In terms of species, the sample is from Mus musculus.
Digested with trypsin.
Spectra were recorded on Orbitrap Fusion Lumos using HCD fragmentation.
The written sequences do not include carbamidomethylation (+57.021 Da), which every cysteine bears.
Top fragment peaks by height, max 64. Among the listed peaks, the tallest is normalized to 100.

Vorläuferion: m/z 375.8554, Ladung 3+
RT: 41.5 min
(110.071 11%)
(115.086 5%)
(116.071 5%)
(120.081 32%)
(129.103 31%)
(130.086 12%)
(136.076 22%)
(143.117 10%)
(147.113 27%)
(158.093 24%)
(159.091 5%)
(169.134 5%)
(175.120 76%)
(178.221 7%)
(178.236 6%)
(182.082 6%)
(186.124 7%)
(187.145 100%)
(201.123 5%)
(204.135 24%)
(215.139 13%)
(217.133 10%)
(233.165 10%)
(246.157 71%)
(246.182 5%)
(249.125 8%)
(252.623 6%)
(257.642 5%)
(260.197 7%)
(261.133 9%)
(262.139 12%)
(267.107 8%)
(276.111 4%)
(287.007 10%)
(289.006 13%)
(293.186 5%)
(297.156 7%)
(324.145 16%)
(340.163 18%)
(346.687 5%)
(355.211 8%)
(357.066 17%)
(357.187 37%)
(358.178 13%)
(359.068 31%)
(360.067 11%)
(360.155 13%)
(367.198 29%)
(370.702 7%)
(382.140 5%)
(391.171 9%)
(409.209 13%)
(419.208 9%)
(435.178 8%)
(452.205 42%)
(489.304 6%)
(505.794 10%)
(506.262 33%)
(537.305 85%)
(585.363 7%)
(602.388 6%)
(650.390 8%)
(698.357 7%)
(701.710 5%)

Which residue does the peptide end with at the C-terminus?
Lysine (K).

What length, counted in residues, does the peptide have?
9 residues long.

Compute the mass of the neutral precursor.
The m/z less the proton mass (1.00728), all multiplied by 3, is 1124.544 Da.

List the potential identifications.
WHQPAPFDK, 99%

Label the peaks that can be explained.
147.113 [y1]; 262.139 [y2]; 409.209 [y3]; 506.262 [y4]; 324.145 [b2]; 452.205 [b3]; 129.103 [y1-H2O]; 130.086 [y1-NH3]; 435.178 [b3-NH3]; 110.071 [immonium H]; 120.081 [immonium F]; 159.091 [immonium W]

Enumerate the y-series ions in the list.
y1, y2, y3 and y4.

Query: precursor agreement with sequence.
With a calculated m/z of 375.8541, the error comes to +3.6 ppm.

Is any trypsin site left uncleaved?
No missed sites.